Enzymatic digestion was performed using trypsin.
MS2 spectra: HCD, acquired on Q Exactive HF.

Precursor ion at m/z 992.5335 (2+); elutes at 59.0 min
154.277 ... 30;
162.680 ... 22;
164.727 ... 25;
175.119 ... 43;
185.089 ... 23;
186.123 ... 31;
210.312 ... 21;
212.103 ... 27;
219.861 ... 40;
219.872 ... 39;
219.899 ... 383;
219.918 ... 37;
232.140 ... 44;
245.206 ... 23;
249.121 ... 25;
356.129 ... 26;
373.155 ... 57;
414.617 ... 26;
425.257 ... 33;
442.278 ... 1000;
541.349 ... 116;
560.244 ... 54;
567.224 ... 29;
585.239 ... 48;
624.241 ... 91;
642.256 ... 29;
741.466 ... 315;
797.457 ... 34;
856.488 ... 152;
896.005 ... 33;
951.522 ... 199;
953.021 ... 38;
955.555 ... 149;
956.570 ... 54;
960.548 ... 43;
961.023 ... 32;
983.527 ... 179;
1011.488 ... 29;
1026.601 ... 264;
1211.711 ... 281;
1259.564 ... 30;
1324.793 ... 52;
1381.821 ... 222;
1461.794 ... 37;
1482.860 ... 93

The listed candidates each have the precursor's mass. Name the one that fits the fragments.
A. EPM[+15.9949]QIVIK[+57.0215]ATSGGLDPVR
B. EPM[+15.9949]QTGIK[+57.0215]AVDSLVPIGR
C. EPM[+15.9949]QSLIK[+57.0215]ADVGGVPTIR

Answer: B, EPM[+15.9949]QTGIK[+57.0215]AVDSLVPIGR.

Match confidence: good
What each peak is: 175.119 (y1), 232.140 (y2), 356.129 (b3-H2O), 373.155 (PM[+15.9949]Q internal), 425.257 (y4-NH3), 442.278 (y4), 541.349 (y5), 585.239 (b5-H2O), 642.256 (b6-H2O), 741.466 (y7), 797.457 (y15-NH3++), 856.488 (y8), 955.555 (y9), 983.527 (prec-H2O++), 1011.488 (b9-H2O), 1026.601 (y10), 1211.711 (y11), 1324.793 (y12), 1381.821 (y13), 1482.860 (y14)